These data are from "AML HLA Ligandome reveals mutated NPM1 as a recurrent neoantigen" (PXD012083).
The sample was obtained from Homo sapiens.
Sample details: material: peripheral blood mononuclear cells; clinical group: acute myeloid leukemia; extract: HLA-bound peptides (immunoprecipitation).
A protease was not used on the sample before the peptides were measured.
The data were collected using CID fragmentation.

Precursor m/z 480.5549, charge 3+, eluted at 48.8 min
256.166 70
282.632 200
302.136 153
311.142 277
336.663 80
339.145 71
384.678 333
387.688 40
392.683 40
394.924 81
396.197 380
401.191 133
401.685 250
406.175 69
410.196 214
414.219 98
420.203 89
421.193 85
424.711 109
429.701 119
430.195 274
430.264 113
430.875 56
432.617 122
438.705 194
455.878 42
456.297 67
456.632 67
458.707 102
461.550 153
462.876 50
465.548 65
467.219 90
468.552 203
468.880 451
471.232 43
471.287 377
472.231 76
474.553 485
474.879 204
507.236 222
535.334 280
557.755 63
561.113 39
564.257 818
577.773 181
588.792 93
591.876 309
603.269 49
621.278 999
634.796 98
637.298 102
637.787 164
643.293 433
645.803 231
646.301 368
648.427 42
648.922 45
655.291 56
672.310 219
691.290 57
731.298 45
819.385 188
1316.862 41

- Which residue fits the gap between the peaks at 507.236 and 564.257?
  Gap: 57.021 | Match: glycine (G) | Residue mass: 57.021

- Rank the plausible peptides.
  GPMKSGNFGGSRNM
Conf.: firm

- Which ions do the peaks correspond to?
  282.632 -> y5^2+, 302.136 -> y6-H2O^2+, 311.142 -> y6^2+, 336.663 -> b7^2+, 384.678 -> y7^2+, 401.191 -> b8-H2O^2+, 401.685 -> b8-NH3^2+, 406.175 -> internal SGNF, 410.196 -> b8^2+, 414.219 -> b4, 420.203 -> y3, 429.701 -> b9-H2O^2+, 430.195 -> b9-NH3^2+, 438.705 -> b9^2+, 458.707 -> b10-NH3^2+, 461.550 -> y13^3+, 467.219 -> b10^2+, 474.553 -> p-H2O^3+, 474.879 -> p-NH3^3+, 507.236 -> y4, 564.257 -> y5, 577.773 -> y11^2+, 603.269 -> y6-H2O, 621.278 -> y6, 637.298 -> b13-NH3^2+, 643.293 -> y12^2+, 645.803 -> b13^2+, 655.291 -> b7-NH3, 672.310 -> b7, 819.385 -> b8